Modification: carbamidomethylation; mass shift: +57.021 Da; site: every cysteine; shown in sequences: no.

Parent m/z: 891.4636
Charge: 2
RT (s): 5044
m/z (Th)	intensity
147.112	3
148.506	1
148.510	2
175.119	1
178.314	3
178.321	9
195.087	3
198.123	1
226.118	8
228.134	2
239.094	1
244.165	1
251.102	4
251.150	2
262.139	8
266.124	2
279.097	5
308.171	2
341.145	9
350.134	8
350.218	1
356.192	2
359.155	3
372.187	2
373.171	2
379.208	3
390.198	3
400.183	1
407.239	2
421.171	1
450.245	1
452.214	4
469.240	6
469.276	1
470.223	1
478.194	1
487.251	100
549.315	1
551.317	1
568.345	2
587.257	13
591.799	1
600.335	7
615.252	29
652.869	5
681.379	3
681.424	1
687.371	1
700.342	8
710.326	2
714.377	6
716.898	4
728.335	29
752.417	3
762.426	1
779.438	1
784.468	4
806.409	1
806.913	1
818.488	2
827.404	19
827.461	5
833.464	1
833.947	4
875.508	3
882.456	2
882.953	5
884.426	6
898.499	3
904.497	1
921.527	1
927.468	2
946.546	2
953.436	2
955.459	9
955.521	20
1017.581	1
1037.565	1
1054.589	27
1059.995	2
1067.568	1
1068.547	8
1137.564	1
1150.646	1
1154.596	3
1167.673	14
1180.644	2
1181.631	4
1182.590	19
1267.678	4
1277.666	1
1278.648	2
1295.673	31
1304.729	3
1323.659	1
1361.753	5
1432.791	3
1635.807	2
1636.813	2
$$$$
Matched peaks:
y1 +K: 147.112
y2 +D: 262.139
y3 +Q: 390.198
y4 +P: 487.251
y5 +I: 600.335
y6 +N: 714.377
y7 +I: 827.461
y8 +A: 898.499
y9 +G: 955.521
y10 +V: 1054.589
y11 +I: 1167.673
y12 +H: 1304.729
y12 2+: 652.869
y13 +G: 1361.753
y13 2+: 681.379
y14 +A: 1432.791
y14 2+: 716.898
y15 2+ +A: 752.417
y16 2+ +Y: 833.947
b2 +DY: 279.097
b3 +A: 350.134
b4 +A: 421.171
b5 +G: 478.194
b6 +H: 615.252
b7 +I: 728.335
b8 +V: 827.404
b9 +G: 884.426
b10 +A: 955.459
b11 +I: 1068.547
b12 +N: 1182.590
b12 2+: 591.799
b13 +I: 1295.673
b16 +PQD: 1635.807
y3-H2O: 372.187
y3-NH3: 373.171
y4-H2O: 469.240
y4-NH3: 470.223
y10-NH3: 1037.565
y11-NH3: 1150.646
b7-H2O: 710.326
b13-H2O: 1277.666
b13-NH3: 1278.648
a2: 251.102
a6: 587.257
a7: 700.342
a10: 927.468
a12: 1154.596
a13: 1267.678
prec-H2O 2+: 882.456
prec-NH3 2+: 882.953
int(GH): 195.087
int(PQ-CO): 198.123
int(PQ): 226.118
int(IN): 228.134
int(HI): 251.150
int(AGH): 266.124
int(GHI): 308.171
int(PQD): 341.145
int(HIV): 350.218
int(GAIN): 356.192
int(AGHI): 379.208
int(GHIV): 407.239
b16 13C: 1636.813
Match: DYAAGHIVGAINIPQDK
ID confidence: probable, 85%
Other candidates: DYAAGHIVGALNIPQDK [unlikely, 10%]
The sequence fits with Ile and with Leu.
Chemical formula: C79H124N22O25; Calculated monoisotopic mass: 1780.9108 Da; Precursor error: +1.0 ppm; Explained intensity: 87%; Bonds covered: 16 of 16; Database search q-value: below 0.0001; Neutral mass: 1780.913 Da; Stretches of unproven order: none

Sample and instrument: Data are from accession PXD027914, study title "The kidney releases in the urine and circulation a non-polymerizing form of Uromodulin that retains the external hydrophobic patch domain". Conditions of this sample: organism: Homo sapiens; method: Orbitrap Fusion Lumos, trypsin digest, EThcD. The digestion used trypsin. Fragmented by HCD.